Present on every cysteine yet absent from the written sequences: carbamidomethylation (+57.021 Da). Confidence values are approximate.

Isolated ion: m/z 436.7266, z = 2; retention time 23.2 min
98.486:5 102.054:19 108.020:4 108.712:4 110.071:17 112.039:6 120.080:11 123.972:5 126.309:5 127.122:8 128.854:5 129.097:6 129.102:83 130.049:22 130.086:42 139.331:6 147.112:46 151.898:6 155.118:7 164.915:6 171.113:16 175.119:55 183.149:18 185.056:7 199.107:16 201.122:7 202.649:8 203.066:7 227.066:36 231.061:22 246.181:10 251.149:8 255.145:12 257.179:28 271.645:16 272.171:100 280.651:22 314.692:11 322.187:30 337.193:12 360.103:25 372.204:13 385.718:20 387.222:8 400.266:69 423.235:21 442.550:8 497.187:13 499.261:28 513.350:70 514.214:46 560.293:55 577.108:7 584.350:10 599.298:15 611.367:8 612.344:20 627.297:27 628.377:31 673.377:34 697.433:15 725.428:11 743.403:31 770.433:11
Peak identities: {"y2": 272.171, "y4": 513.350, "y3": 400.266, "y1": 175.119, "b2-H2O": 227.066, "y5": 628.377, "y6": 743.403, "y4 2+": 257.179, "b3": 360.103, "b1": 130.049, "a1": 102.054, "y6 2+": 372.204, "y2-NH3": 255.145, "y5 2+": 314.692}
ID: (+42.01)-SDDLKPR
Probability correct: 0.99
Formula: C36H61N11O14
Theoretical neutral mass: 871.4399 Da
Precursor mass error: -1.5 ppm
Backbone bonds with an ion: 6 of 6
Protein: Uncharacterized protein (Fjoh_0753, A5FLY1)
Observed mass: 871.439 Da

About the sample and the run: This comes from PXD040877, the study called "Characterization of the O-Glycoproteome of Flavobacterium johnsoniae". Sample organism: Flavobacterium johnsoniae UW101. Cells fractionated into membrane, soluble and culture fluid; SDS-PAGE, 12 gel bands excised, in-gel trypsin digestion; label-free LC-MS/MS on Orbitrap Fusion Lumos. Sample conditions: strain: UW101; extract: SDS-PAGE gel bands, trypsin digest. Protease: trypsin. These spectra were measured on Orbitrap Fusion Lumos.